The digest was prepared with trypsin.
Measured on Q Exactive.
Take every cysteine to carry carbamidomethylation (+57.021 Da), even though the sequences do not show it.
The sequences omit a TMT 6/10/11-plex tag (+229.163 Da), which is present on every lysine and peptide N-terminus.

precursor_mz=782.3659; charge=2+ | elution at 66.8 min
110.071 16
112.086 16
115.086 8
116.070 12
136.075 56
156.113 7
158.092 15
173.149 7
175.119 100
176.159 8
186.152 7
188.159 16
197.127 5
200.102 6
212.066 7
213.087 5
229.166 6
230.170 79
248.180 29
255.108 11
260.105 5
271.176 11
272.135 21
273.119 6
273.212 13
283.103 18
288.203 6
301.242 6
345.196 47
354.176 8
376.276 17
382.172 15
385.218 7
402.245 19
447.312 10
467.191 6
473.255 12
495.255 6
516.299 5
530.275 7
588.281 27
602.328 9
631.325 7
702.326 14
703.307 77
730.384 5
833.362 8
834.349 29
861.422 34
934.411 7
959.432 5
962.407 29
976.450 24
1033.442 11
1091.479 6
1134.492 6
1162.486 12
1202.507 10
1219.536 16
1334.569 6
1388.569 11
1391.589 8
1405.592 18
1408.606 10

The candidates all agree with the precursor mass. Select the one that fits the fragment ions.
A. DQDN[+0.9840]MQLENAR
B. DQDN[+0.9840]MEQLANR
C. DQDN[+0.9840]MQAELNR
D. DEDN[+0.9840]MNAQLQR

The peptide is DQDN[+0.9840]MQAELNR (C).

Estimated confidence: 99%
Fragment annotation: 175.119 -> y1+; 402.245 -> y3+; 602.328 -> y5+; 730.384 -> y6+; 861.422 -> y7+; 976.450 -> y8+; 1091.479 -> y9+; 1219.536 -> y10+; 345.196 -> b1+; 473.255 -> b2+; 588.281 -> b3+; 703.307 -> b4+; 834.349 -> b5+; 962.407 -> b6+; 1033.442 -> b7+; 1162.486 -> b8+; 158.092 -> y1-NH3+; 272.135 -> y2-NH3+; 385.218 -> y3-NH3+; 959.432 -> y8-NH3+; 1202.507 -> y10-NH3+; 934.411 -> a6+; 1134.492 -> a8+; 200.102 -> int. QA; 260.105 -> int. MQ; 112.086 -> R-NH3 immonium; 230.170 -> cleaved tag